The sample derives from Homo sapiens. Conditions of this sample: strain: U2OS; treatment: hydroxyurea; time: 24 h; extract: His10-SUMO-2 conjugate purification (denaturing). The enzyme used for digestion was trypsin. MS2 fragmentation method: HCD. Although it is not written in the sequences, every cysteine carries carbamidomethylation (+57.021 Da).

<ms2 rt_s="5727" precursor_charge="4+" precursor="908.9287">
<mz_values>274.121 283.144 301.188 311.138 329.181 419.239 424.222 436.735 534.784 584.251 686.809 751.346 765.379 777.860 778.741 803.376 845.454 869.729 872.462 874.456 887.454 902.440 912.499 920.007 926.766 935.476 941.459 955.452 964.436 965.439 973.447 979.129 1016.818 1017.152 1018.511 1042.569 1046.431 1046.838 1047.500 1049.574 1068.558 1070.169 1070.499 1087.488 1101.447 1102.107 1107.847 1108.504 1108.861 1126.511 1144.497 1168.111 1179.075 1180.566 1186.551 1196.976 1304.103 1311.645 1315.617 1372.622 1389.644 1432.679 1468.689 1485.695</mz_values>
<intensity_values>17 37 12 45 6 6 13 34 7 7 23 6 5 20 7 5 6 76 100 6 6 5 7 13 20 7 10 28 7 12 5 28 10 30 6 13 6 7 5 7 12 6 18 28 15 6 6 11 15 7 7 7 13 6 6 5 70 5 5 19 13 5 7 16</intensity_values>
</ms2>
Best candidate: YFLCLASGIPCVSHVWVHDSCHANQLQNYR at M+1
Posterior probability: 0.90
Molecular formula: C160H235N47O45S3 | Monoisotopic mass: 3630.6707 Da | Matched intensity: 48% | Backbone bonds with an ion: 10 of 29 | Taxon: Homo sapiens | Measured neutral mass: 3631.686 Da (M+1 peak) | Residues whose order the peaks leave open: Y1-F2, S7-I9, P10-S13, W16-A23, N24-R30
Fragment ions:
869.729 → y21(3+)
1304.103 → y21(2+)
311.138 → b2
283.144 → a2
1017.152 → y26(3+)+i
955.452 → y24(3+)
979.129 → y25(3+)
686.809 → y11-H2O(2+)
1372.622 → y11-H2O
1070.499 → y27(3+)+i
274.121 → internal-LC
424.222 → b3
1016.818 → y26(3+)
964.436 → y15(2+)
1468.689 → b13
584.251 → b4
935.476 → y7
329.181 → internal-LASG
1070.169 → y27(3+)
1107.847 → y28(3+)
1432.679 → y24(2+)
803.376 → b14(2+)